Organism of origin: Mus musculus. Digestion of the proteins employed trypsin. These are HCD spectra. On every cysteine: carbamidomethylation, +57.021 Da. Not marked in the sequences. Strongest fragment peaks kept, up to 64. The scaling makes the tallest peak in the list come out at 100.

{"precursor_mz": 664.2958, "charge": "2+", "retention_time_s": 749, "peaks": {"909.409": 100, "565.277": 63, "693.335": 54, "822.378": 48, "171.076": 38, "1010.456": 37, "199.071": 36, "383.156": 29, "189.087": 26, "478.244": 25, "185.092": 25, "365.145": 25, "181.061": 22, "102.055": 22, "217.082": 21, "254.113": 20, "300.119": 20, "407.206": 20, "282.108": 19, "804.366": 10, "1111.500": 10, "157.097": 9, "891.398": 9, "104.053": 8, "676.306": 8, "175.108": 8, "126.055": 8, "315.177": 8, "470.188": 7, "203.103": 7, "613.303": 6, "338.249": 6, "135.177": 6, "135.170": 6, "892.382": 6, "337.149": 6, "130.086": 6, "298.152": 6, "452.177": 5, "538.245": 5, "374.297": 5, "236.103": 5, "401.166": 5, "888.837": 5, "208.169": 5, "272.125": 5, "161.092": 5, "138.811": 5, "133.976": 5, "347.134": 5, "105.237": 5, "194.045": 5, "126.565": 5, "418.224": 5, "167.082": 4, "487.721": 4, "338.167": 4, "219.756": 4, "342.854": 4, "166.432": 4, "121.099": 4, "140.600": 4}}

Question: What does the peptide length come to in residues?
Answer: Peptide length = 12 residues.

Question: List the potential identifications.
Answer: ESTTSEQSARMT
Estimated confidence: near certain, 99%

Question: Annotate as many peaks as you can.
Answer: 407.206 [y3], 478.244 [y4], 565.277 [y5], 693.335 [y6], 822.378 [y7], 909.409 [y8], 1010.456 [y9], 1111.500 [y10], 217.082 [b2], 676.306 [y6-NH3], 338.167 [y6-H2O++], 804.366 [y7-H2O], 891.398 [y8-H2O], 892.382 [y8-NH3], 199.071 [b2-H2O], 300.119 [b3-H2O], 401.166 [b4-H2O], 102.055 [a1], 189.087 [a2], 175.108 [internal TT-CO], 185.092 [internal TT-H2O], 203.103 [internal TT], 315.177 [internal SAR], 104.053 [Imm-M]

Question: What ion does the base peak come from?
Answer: Assignment for m/z 909.409: y8, i.e. the last 8 residues (SEQSARMT), charge 1+.

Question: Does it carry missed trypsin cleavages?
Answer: 1 left uncut: after R10.

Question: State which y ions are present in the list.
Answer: y3, y4, y5, y6, y7, y8, y9 and y10.